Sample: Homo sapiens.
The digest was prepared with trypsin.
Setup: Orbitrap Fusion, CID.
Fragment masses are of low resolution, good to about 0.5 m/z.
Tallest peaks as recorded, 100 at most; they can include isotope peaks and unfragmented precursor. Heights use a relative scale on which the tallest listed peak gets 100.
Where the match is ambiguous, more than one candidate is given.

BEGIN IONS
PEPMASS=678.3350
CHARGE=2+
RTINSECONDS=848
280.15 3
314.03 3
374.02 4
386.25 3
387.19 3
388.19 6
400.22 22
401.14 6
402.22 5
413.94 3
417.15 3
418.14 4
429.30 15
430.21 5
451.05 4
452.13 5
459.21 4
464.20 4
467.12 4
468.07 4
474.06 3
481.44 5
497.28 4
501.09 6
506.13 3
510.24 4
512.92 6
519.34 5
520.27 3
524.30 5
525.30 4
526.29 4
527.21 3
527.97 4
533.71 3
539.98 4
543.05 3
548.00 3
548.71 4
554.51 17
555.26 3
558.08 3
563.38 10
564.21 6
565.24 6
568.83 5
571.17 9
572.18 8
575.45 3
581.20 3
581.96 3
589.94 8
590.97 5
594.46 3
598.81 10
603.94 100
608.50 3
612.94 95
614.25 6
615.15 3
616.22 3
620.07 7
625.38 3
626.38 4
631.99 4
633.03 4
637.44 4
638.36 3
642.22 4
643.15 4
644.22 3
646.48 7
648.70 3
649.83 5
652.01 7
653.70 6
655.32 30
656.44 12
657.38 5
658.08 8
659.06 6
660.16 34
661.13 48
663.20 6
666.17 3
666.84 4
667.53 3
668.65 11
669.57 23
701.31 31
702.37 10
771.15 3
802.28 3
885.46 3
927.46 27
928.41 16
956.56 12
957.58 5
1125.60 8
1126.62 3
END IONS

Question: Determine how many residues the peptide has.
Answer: It has 13 residues.

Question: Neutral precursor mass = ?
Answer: In daltons, 1354.655, from (m/z − 1.00728) × 2.

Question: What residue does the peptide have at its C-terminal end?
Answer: Leucine or isoleucine, written L/I.

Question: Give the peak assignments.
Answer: 429.30 = y4 | 655.32 = y6 +PE | 956.56 = y9 +PGM[+15.9949] | 400.22 = b4 | 497.28 = b5 +P | 701.31 = b7 +GM[+15.9949] | 927.46 = b9 +PE | 1125.60 = b11 +PT | 563.38 = b11^2 | 612.94 = b12^2 +V | 637.44 = y6-18 | 603.94 = b12-18^2 | 669.57 = prec-18^2 | 401.14 = b4 M+1 | 430.21 = y4 M+1 | 656.44 = y6 M+1 | 702.37 = b7 M+1 | 928.41 = b9 M+1 | 957.58 = y9 M+1 | 1126.62 = b11 M+1

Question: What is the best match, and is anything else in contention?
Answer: RGADPGM[+15.9949]PEPTVL
Est. probability: 0.99